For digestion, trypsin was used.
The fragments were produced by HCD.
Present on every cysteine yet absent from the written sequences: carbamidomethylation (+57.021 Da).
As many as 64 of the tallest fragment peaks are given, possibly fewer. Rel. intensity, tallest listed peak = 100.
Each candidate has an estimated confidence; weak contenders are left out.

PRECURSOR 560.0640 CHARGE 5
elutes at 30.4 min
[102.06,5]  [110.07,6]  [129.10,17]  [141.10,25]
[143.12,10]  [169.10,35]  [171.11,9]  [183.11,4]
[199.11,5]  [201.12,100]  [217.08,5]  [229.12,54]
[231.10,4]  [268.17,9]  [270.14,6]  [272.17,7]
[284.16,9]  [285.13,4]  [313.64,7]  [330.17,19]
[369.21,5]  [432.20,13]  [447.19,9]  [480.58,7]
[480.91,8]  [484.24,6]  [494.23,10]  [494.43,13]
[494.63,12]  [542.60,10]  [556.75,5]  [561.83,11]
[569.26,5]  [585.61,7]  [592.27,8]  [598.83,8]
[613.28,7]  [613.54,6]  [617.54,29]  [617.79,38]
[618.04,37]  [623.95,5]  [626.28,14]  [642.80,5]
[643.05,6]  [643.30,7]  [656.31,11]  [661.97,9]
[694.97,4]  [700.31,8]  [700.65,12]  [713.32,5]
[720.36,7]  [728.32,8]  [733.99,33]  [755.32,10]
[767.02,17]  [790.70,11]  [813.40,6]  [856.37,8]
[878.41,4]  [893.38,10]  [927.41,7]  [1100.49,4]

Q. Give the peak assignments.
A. 272.17 is y2 +PR, 432.20 is y3 +C, 569.26 is y4 +H, 285.13 is y4 2+, 626.28 is y5 +G, 313.64 is y5 2+, 755.32 is y6 +E, 856.37 is y7 +T, 927.41 is y8 +A, 556.75 is y10 2+ +GQ, 592.27 is y11 2+ +A, 656.31 is y12 2+ +K, 720.36 is y13 2+ +K, 480.58 is y13 3+, 542.60 is y15 3+ +AD, 585.61 is y16 3+ +E, 661.97 is y18 3+ +ND, 700.31 is y19 3+ +D, 1100.49 is y20 2+ +T, 733.99 is y20 3+, 767.02 is y21 3+ +V, 790.70 is y22 3+ +A, 494.23 is y23 5+ +P, 229.12 is b2 +DL, 330.17 is b3 +T, 813.40 is b8, 201.12 is a2, 141.10 is PA-CO internal, 143.12 is AV-CO internal, 169.10 is PA internal, 171.11 is AV internal, 199.11 is TP internal, 217.08 is TD internal, 231.10 is TE internal, 268.17 is PAV internal, 270.14 is TPA internal, 369.21 is TPAV internal, 484.24 is PAVTD internal, 102.06 is imm E, 110.07 is imm H, 480.91 is y13 3+ iso1, 494.43 is y23 5+ iso1, 494.63 is y23 5+ iso2, 700.65 is y19 3+ iso1

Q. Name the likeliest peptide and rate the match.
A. DLTPAVTDNDEADKKAGQATEGHCPR (confident, 99%)